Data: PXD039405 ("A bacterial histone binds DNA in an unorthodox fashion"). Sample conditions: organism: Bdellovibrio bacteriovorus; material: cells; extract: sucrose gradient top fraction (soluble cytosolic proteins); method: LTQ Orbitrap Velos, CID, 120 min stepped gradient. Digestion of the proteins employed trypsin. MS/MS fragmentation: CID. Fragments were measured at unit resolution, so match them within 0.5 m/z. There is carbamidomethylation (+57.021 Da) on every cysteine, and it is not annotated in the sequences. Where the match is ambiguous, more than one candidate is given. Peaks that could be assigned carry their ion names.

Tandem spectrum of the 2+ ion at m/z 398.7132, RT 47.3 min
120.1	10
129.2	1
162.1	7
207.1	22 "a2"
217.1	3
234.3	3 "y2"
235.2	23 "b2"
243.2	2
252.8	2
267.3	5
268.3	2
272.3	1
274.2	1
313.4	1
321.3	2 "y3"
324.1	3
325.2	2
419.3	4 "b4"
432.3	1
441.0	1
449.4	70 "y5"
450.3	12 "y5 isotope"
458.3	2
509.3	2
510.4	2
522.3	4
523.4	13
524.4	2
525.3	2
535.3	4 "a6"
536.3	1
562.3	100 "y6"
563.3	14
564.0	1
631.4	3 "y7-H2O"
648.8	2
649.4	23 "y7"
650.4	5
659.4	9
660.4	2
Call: FSIAGSSK
Chance of being right: 0.99
Modified residues: none
Bonds covered: 6 of 7
Neutral mass: 795.412 Da
Stretches of unproven order: S7-K8